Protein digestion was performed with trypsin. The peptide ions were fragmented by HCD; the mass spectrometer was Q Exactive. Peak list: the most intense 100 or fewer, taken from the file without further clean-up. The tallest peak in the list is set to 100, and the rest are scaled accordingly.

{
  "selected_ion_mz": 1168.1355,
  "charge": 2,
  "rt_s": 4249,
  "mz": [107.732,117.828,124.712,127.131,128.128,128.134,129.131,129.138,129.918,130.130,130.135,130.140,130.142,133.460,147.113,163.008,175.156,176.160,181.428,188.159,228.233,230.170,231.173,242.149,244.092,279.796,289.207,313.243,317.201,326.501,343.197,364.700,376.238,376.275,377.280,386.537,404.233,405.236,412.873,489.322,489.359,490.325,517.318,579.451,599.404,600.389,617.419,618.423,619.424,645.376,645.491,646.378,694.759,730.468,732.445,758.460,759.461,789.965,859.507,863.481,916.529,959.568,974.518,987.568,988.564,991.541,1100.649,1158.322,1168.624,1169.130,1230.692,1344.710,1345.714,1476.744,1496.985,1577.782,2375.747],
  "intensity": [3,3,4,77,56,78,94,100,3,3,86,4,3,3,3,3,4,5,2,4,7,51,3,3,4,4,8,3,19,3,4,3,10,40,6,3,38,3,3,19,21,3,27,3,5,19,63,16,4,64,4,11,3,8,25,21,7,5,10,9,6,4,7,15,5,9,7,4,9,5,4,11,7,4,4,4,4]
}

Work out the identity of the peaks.
- 376.28: y1 +K(tmt)
- 489.36: y2 +L
- 617.42: y3 +Q
- 732.45: y4 +N(deam)
- 863.48: y5 +M
- 991.54: y6 +Q
- 1476.74: y11
- 317.20: b1 +(tmt)-S
- 404.23: b2 +S
- 517.32: b3 +I
- 645.38: b4 +Q
- 758.46: b5 +I
- 859.51: b6 +T
- 916.53: b7 +G
- 987.57: b8 +A
- 1100.65: b9 +L
- 1344.71: b11 +ED
- 599.40: y3-H2O
- 600.39: y3-NH3
- 974.52: y6-NH3
- 289.21: a1
- 376.24: a2
- 489.32: a3
- 730.47: a5
- 959.57: a8
- 242.15: int. IQ
- 244.09: int. DQ
- 343.20: int. QIT
- 230.17: intact tag
- 127.13: reporter ion
- 128.13: reporter ion
- 128.13: reporter ion
- 129.13: reporter ion
- 129.14: reporter ion
- 130.13: reporter ion
- 130.14: reporter ion
- 130.14: reporter ion
- 130.14: reporter ion
- 231.17: intact tag iso1
- 377.28: y1 iso1
- 405.24: b2 iso1
- 490.33: a3 iso1
- 618.42: y3 iso1
- 619.42: y3 iso2
- 646.38: b4 iso1
- 759.46: b5 iso1
- 988.56: b8 iso1
- 1345.71: b11 iso1

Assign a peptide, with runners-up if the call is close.
(tmt)-SSIQITGALEDQMN(deam)QLK(tmt) (prob. 99%)